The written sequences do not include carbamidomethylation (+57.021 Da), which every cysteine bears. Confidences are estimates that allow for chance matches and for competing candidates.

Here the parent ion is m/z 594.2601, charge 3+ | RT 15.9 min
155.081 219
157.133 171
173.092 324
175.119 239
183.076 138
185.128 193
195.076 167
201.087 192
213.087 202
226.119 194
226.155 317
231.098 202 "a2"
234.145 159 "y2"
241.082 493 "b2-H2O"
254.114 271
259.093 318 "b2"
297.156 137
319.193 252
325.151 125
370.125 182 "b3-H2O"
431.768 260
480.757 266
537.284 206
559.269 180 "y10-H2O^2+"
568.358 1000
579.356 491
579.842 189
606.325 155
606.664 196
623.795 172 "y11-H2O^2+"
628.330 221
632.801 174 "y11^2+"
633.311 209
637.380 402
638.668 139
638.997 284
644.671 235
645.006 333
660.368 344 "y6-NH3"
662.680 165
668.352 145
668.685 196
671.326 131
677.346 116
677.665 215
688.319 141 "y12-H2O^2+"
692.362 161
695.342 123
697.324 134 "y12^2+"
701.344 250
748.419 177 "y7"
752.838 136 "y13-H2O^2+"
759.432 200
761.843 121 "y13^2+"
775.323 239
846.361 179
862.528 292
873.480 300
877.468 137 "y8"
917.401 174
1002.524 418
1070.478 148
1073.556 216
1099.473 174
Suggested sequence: EEEEEEEEASKEVSK
Conf.: 90%
Next best: none
Mods: none
Monoisotopic mass: 1779.7534 Da
Mass error: +2.8 ppm
Intensity explained: 21%
Bonds covered: 6 of 14
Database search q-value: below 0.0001
Species: Mus musculus
Observed mass: 1779.758 Da
Order not shown by the fragments: A9-V13, S14-K15

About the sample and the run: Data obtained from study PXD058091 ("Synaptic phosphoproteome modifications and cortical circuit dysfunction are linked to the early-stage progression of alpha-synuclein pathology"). Organism(s): Mus musculus. Enzyme used for proteolysis: trypsin. The fragmentation method was HCD, and the measurements were made on Orbitrap Fusion Lumos.